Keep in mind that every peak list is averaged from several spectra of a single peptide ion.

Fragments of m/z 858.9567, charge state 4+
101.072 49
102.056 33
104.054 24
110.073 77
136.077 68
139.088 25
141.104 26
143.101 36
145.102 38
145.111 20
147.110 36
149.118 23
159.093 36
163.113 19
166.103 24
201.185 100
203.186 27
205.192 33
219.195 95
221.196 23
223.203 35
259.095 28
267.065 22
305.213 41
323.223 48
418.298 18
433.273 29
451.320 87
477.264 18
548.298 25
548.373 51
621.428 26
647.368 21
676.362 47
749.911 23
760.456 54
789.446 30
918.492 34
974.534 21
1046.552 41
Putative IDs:
  [+304.2054]-QN[+0.9840]QLEQLAEQYDELK[+304.2054]HEFEK[+304.2054] | 0.90
Mods: an iTRAQ 8-plex tag on the N-terminus, deamidation on N2, an iTRAQ 8-plex tag on K15 and an iTRAQ 8-plex tag on K20 | Formula: C131[13C]21H238N37[15N]3O49 | Backbone bonds with an ion: 7 of 19 | From protein: DNA-directed RNA polymerase subunit beta (rpoB, P0A8V2)
Marked peaks:
451.320: y1
110.073: immonium H
136.077: immonium Y
101.072: immonium Q
676.362: b3
1046.552: b6
305.213: cleaved tag
918.492: b5
102.056: immonium E
789.446: b4
433.273: b1
548.298: b2

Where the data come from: Sample source (organism): Escherichia coli. Fragmentation was carried out by HCD.